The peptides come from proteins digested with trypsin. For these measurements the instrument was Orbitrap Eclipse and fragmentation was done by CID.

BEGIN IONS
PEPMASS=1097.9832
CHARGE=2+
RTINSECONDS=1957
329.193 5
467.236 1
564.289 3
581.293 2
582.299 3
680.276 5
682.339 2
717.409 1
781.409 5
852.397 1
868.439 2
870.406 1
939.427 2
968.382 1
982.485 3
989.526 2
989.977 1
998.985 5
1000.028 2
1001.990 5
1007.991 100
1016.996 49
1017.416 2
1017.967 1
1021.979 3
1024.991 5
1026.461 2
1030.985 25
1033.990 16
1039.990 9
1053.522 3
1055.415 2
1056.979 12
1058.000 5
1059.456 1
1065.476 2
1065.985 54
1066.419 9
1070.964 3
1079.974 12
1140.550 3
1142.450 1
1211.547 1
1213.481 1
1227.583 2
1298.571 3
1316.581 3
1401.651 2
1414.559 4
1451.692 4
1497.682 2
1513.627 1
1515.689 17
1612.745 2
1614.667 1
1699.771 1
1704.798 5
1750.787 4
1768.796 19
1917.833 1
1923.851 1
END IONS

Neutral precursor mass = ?
It is 2193.952 Da, since (m/z − 1.00728) × 2 gives that value.

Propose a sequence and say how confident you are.
[+304.2071]-M[+15.9949]ETVSNASSSSNPSS[+79.9663]PGR, probability 0.95

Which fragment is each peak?
329.193 = y3, 581.293 = b2, 582.299 = y6-H3PO4, 680.276 = y6, 682.339 = b3, 717.409 = b4-CH4SO, 781.409 = b4, 868.439 = b5, 870.406 = y9-H3PO4, 968.382 = y9, 982.485 = b6, 989.526 = b7-CH4SO, 1053.522 = b7, 1055.415 = y10, 1065.985 = precursor-CH4SO(2+), 1140.550 = b8, 1142.450 = y11, 1213.481 = y12, 1227.583 = b9, 1316.581 = y14-H3PO4, 1401.651 = b11, 1414.559 = y14, 1451.692 = b12-CH4SO, 1497.682 = b12-H2O, 1513.627 = y15, 1515.689 = b12, 1612.745 = b13, 1614.667 = y16, 1699.771 = b14, 1768.796 = b15-H3PO4